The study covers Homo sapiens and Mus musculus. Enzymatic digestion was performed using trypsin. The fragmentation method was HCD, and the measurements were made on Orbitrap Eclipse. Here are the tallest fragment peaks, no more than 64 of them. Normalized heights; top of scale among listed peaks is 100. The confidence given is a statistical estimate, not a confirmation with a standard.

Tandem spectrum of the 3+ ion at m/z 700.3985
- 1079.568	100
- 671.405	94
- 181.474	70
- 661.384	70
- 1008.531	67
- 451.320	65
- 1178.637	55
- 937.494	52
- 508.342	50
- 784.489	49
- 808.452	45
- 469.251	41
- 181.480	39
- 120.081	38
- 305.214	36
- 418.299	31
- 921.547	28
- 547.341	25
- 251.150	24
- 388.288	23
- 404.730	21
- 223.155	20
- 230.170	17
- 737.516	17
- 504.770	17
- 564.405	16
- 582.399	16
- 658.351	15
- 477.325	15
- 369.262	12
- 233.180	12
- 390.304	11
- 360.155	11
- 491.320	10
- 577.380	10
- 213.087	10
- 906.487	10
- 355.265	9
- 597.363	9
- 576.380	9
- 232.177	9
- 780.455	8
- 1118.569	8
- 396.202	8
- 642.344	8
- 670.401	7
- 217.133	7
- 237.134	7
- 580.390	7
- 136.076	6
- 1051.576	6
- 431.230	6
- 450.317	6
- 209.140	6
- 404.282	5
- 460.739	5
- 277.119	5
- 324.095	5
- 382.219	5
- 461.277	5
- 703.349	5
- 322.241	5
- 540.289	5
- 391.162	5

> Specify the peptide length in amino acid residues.
Peptide length = 13 residues.

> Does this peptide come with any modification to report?
Yes. The peptide carries the following: a TMTpro tag on the N-terminus and a TMTpro tag on K13.

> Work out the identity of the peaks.
y_1 +K[TMTpro] = 451.320, y_2 +G = 508.342, y_3 +Y = 671.405, y_4 +L = 784.489, y_5 +H = 921.547, y_5(2+) = 461.277, b_1 +[TMTpro]-L = 418.299, b_2 +E = 547.341, b_3 +N = 661.384, b_4 +F = 808.452, b_5 +E = 937.494, b_6 +A = 1008.531, b_7 +A = 1079.568, b_8 +V = 1178.637, b_9(2+) +H = 658.351, a_1 = 390.304, a_4 = 780.455, a_7 = 1051.576, int(VH-CO) = 209.140, int(HL-CO) = 223.155, int(VH) = 237.134, int(HL) = 251.150, int(FE) = 277.119, int(ENF) = 391.162, imm F = 120.081, imm Y = 136.076, tag ion = 305.214

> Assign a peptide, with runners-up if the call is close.
1. [TMTpro]-LENFEAAVHLYGK[TMTpro] (99%)

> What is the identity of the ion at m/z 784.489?
m/z 784.489, ion y_4, the last 4 residues (LYGK), charge 1+.

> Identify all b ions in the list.
b1, b2, b3, b4, b5, b6, b7, b8 and b9.

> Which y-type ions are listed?
y1, y2, y3, y4 and y5.